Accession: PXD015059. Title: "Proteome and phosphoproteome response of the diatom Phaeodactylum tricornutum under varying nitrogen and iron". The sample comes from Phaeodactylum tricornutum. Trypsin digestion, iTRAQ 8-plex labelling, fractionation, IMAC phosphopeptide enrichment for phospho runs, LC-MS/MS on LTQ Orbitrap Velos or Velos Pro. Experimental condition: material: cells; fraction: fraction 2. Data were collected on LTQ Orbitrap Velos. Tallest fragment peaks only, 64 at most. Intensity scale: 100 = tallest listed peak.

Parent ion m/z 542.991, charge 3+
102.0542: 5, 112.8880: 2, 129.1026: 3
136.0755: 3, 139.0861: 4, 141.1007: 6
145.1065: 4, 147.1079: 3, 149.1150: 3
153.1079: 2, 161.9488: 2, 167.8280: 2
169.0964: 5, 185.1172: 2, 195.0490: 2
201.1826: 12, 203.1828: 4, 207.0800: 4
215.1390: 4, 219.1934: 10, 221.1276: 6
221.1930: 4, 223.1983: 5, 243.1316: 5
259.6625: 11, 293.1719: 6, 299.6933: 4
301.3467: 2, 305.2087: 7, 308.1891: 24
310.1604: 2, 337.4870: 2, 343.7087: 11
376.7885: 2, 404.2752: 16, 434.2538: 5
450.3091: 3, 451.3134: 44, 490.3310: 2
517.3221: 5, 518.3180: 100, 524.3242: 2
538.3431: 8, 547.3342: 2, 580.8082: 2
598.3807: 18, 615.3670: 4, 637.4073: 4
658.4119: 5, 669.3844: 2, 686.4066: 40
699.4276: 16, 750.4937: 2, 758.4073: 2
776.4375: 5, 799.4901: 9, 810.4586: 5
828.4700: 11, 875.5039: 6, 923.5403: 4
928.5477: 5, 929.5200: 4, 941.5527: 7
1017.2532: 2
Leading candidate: (itraq8)-VNPALETFK(itraq8) (prob. 0.99)
Modifications: an iTRAQ 8-plex tag on the N-terminus and an iTRAQ 8-plex tag on K9; Formula: C61[13C]14H123N17[15N]2O20; Monoisotopic mass: 1625.9602 Da; Intensity explained: 62%; Observed mass: 1625.951 Da
Fragment assignments: {"immonium E": 102.05, "int PA-CO": 141.10, "int PA": 169.10, "int LE-CO": 215.14, "int LE": 243.13, "y2++": 299.69, "tag ion": 305.21, "b1+": 404.28, "y1+": 451.31, "b2+": 518.32, "y2+": 598.38, "b3+": 615.37, "a4+": 658.41, "b4-NH3+": 669.38, "b4+": 686.41, "y3+": 699.43, "b5+": 799.49, "y4-H2O+": 810.46, "y4+": 828.47, "y5-H2O+": 923.54, "y5+": 941.55}